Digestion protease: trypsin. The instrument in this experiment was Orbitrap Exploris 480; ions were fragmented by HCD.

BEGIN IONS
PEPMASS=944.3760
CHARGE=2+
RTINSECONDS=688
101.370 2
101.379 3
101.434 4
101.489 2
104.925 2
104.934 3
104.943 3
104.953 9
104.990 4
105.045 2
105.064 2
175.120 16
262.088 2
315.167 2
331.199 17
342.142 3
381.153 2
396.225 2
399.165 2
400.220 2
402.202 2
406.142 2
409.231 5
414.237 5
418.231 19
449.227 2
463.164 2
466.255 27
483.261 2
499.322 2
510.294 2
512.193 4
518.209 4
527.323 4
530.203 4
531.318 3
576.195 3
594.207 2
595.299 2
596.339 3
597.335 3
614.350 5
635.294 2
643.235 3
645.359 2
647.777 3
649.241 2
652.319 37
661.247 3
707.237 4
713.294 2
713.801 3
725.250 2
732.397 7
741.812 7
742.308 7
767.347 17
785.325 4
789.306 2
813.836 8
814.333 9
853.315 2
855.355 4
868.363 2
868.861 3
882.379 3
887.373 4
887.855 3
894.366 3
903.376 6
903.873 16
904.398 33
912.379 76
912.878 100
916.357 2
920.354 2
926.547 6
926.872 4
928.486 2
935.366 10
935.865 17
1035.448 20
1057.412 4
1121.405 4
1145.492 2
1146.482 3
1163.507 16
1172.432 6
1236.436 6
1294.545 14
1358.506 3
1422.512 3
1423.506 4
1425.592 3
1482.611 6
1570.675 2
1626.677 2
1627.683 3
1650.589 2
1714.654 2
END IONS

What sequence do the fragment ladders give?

In neutral form, the 2+ precursor at m/z 944.3760 has a mass of 1886.737 Da.

Reading the y ions from the C-terminus, with water plus a proton (19.018) as the start:
y1 175.120: +156.102 = R
y3 409.231: +234.111 = a gap (could be A + Y, or F + S, or H + P, in either order)
y4 466.255: +57.024 = G
y5 595.299: +129.044 = E
y6 652.319: +57.020 = G
y7 767.347: +115.028 = D
y8 904.398: +137.051 = H
y9 1035.448: +131.050 = M
y10 1163.507: +128.059 = Q
y11 1294.545: +131.038 = M
y12 1425.592: +131.047 = M
y13 1482.611: +57.019 = G
y15 1626.677: +144.066 = a gap (could be G + S, in either order)
Intact peptide (MH+) less the final y ion: 261.07 = a gap (could be M(+15.99) + N, in either order)

b series, reading in from the N-terminus, initial value a proton (1.007):
b? 262.088: +261.081 = a gap (could be M(+15.99) + N, in either order)
b? 406.142: +144.054 = a gap (could be G + S, in either order)
b? 463.164: +57.022 = G
b? 594.207: +131.043 = M
b? 725.250: +131.043 = M
b? 853.315: +128.065 = Q
b? 1121.405: +268.090 = a gap (could be H + M, in either order)
b? 1236.436: +115.031 = D
b? 1422.512: +186.076 = a gap (could be W, or A + D, or E + G, in either order)

Sequence with mass gaps: [261.081][144.054]GMMQMHDGEG[234.111]R.

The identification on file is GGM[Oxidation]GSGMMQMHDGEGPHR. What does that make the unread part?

GGM[Oxidation] weighs 261.078, for the gap of 261.081.
GS weighs 144.053, for the gap of 144.054.
PH weighs 234.112, for the gap of 234.111.
Peptide mass: 1886.728 Da (calculated).

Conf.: 0.99
Ions assigned:
- 175.12: y1
- 409.23: y3
- 466.26: y4
- 595.30: y5
- 652.32: y6
- 767.35: y7
- 904.40: y8
- 1035.45: y9
- 1163.51: y10
- 1294.55: y11
- 647.78: y11 2+
- 1425.59: y12
- 713.29: y12 2+
- 1482.61: y13
- 741.81: y13 2+
- 785.33: y14 2+
- 1626.68: y15
- 813.84: y15 2+
- 262.09: b3
- 406.14: b5
- 463.16: b6
- 594.21: b7
- 725.25: b8
- 853.32: b9
- 1121.41: b11
- 1236.44: b12
- 1422.51: b14
- 449.23: y4-NH3
- 635.29: y6-NH3
- 887.37: y8-NH3
- 1145.49: y10-H2O
- 1146.48: y10-NH3
- 342.14: b5-CH4SO
- 399.17: b6-CH4SO
- 530.20: b7-CH4SO
- 576.20: b7-H2O
- 661.25: b8-CH4SO
- 707.24: b8-H2O
- 789.31: b9-CH4SO
- 1057.41: b11-CH4SO
- 1172.43: b12-CH4SO
- 1358.51: b14-CH4SO
- 912.38: precursor-CH4SO 2+
- 935.37: precursor-H2O 2+
- 935.87: precursor-NH3 2+
- 512.19: QMHD internal
- 713.80: y12 2+ isotope
- 742.31: y13 2+ isotope
- 814.33: y15 2+ isotope
- 912.88: precursor-CH4SO 2+ isotope
- 1423.51: b14 isotope
- 1627.68: y15 isotope